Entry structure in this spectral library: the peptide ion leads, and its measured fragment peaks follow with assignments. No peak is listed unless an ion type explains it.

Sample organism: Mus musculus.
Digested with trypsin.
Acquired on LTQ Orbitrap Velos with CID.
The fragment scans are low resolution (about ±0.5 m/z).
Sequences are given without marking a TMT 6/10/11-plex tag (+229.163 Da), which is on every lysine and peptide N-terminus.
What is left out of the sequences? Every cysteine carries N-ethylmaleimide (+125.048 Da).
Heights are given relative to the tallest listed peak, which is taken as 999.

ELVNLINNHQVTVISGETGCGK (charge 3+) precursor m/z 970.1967
843.7 | 999 (b13-H2O++)
703.1 | 777 (b10++ or y11++)
752.8 | 742 (y12++)
794.1 | 723 (b12-H2O++)
1092.5 | 686 (y8)
1205.5 | 643 (y9)
909.5 | 568 (b14++)
1045.9 | 517 (b17++)
1093.5 | 507 (y8 iso1)
1005.4 | 501 (y7)
1206.5 | 451 (y9 iso1)
803.2 | 360 (b12++)
718.4 | 282 (y4)
1405.7 | 269 (y11)
1406.7 | 266 (y11 iso1)
952.8 | 239 (b15++)
1504.8 | 226 (y12)
852.3 | 196 (b13++)
819.4 | 190 (y5)
1006.4 | 183 (y7 iso1)
1304.6 | 183 (y10)
1505.7 | 180 (y12 iso1)
639.1 | 168 (b9++)
1139.6 | 153 (b8)
1305.6 | 143 (y10 iso1)
798.5 | 136 (b5)
911.5 | 130 (b6)
661.3 | 101 (y3)
1140.5 | 99 (b8 iso1)
1124.7 | 93 (b19++)
820.5 | 89 (y5 iso1)
1115.8 | 84 (b19-H2O++)
P(correct): 0.99

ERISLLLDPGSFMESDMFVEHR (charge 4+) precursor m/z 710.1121
585.3 | 999 (b8++)
779.5 | 810 (b12++)
1010.6 | 670 (b16++)
697.0 | 635 (b11-H2O++)
834.9 | 589 (y14++)
844.9 | 571 (b13++)
687.4 | 382 (y5)
1076.0 | 340 (b17++)
1020.4 | 243 (y8)
818.3 | 242 (y6)
1149.6 | 224 (y9)
1169.6 | 218 (b8)
909.6 | 209 (b14++)
540.3 | 196 (y4)
441.3 | 179 (y3)
933.4 | 160 (y7)
662.4 | 160 (b10++)
312.2 | 136 (y2)
934.6 | 114 (y7 iso1)
527.8 | 106 (b7++)
1021.4 | 91 (y8 iso1)
P(correct): 0.99